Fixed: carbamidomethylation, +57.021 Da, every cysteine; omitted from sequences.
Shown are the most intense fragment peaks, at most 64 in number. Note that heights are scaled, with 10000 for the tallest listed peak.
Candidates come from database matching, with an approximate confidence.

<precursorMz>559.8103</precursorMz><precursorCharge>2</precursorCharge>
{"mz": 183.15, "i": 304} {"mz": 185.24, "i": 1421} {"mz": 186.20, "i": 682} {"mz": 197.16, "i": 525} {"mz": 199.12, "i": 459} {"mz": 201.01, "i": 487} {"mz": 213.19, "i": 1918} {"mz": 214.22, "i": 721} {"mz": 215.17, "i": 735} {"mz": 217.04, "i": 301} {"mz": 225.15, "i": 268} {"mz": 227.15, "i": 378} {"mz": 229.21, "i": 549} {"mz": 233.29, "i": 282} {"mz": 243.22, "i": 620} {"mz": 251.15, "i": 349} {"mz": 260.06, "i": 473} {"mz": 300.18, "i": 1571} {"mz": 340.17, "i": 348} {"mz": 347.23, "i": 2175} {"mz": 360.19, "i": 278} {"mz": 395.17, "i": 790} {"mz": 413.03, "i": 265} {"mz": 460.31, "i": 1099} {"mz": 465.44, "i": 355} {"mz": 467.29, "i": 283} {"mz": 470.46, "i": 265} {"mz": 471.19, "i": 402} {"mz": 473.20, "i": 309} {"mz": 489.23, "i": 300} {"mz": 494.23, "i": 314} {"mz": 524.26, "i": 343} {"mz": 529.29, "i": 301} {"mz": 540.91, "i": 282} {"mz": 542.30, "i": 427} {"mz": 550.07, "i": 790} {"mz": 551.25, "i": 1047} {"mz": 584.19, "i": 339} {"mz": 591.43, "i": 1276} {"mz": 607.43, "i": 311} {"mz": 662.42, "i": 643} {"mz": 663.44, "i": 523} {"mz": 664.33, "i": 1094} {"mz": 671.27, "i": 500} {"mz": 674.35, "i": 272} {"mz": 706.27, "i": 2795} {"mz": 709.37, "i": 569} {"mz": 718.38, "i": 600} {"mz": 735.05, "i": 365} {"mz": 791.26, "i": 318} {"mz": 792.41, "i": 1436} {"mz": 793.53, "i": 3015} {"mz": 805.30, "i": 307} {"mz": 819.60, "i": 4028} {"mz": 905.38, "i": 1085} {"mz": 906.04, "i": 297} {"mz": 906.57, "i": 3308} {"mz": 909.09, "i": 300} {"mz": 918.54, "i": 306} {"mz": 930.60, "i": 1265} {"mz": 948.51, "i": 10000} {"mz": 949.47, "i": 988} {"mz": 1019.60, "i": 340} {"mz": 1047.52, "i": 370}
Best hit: AVELN(+0.98)MISLK (prob. 0.99)
Mods: deamidation on N5
Chemical formula: C49H87N11O16S
Monoisotopic mass: 1117.6053 Da
Error: +0.7 ppm
Explained intensity: 45%
Measured neutral mass: 1117.606 Da
Order taken from the database: L9-K10
Peak labels: y2-NH3+ at 243.22, y2+ at 260.06, b3+ at 300.18, y3+ at 347.23, b4-H2O+ at 395.17, y4+ at 460.31, y9++ at 524.26, y5+ at 591.43, y6+ at 706.27, y7+ at 819.60, y8+ at 948.51, y8+ iso1 at 949.47, y9+ at 1047.52

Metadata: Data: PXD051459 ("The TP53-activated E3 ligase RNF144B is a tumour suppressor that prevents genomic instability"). Derived from Mus musculus. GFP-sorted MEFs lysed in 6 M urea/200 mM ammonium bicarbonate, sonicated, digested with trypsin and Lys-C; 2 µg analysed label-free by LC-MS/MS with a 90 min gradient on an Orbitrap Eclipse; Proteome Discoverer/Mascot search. The sample: material: oncogene-expressing (E1A, HRas G12V) mouse embryonic fibroblasts; genotype: control shRNA (Renilla); medium: DMEM with 10% FBS. The proteins underwent trypsin digestion. Acquisition: HCD on Orbitrap Eclipse. Fragment m/z values are accurate only to about 0.5.